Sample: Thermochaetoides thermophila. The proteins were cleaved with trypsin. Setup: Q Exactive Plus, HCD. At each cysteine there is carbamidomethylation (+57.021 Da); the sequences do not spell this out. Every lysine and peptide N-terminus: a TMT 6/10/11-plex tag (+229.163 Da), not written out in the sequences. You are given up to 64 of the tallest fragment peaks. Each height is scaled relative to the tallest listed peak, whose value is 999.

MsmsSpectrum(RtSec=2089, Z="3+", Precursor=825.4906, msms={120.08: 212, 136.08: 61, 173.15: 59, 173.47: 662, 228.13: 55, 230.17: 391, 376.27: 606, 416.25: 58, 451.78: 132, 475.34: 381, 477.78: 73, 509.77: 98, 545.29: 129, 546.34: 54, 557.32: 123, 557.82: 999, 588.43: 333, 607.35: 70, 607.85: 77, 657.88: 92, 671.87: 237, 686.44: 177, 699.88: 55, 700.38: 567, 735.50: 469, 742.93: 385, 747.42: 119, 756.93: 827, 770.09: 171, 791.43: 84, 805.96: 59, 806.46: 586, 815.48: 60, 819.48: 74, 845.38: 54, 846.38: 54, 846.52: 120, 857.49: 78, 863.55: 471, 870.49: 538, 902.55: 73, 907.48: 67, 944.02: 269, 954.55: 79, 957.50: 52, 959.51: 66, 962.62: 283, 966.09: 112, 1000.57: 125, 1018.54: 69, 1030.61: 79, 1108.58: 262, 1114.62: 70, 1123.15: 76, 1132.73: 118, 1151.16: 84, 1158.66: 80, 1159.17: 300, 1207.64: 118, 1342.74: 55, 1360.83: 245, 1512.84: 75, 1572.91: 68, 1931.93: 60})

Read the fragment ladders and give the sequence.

Converting the precursor at m/z 825.4906 (3+) to neutral mass gives 2473.450 Da.

The y series goes from the C-terminus, and its starting value is water plus a proton (19.018):
y1 376.27: +357.25 = K(+229.16)
y2 475.34: +99.07 = V
y3 588.43: +113.09 = L/I
y4 735.50: +147.07 = F
y5 863.55: +128.05 = Q
y6 962.62: +99.07 = V
y8 1132.73: +170.11 = a mass that would fit A + V, or G + L/I
y10 1360.83: +228.10 = a mass that would fit D + L/I, or E + V, or M + P, or N + N
y12 1572.91: +212.08 = a mass that would fit D + P
From the final y ion to the full peptide (MH+): 901.55 = a gap, left open

Start at 1.007 (a proton) and follow the b series from the N-terminus:
b1 416.25: +415.24 = W with the terminal +229.16
b2 545.29: +129.04 = E
b3 902.55: +357.26 = K(+229.16)
b5 1114.62: +212.07 = a mass that would fit D + P
b7 1342.74: +228.12 = a mass that would fit D + L/I, or E + V
b9 1512.84: +170.10 = a mass that would fit A + V, or G + L/I

These singly charged ions give only part of the sequence: WEK[212.07 Da][228.12 Da][170.10 Da]VQFLVK. L = Leu or Ile.

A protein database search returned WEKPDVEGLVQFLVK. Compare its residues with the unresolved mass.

212.07: PD, 212.080 by calculation
228.12: VE, 228.111 by calculation
170.10: GL, 170.106 by calculation
Peptide mass: 2473.455 Da (calculated).

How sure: 99%
Assigned peaks: 120.08: immonium F, 228.13: int. VQ, 230.17: intact tag, 376.27: y1, 416.25: b1, 451.78: b3^2, 475.34: y2, 545.29: b2, 557.82: b5^2, 588.43: y3, 607.35: b6^2, 607.85: b6^2 M+1, 671.87: b7^2, 700.38: b8^2, 735.50: y4, 756.93: b9^2, 806.46: b10^2, 819.48: precursor-18^3, 846.52: y5-17, 863.55: y5, 870.49: b11^2, 902.55: b3, 944.02: b12^2, 962.62: y6, 1000.57: b13^2, 1114.62: b5, 1132.73: y8, 1342.74: b7, 1360.83: y10, 1512.84: b9, 1572.91: y12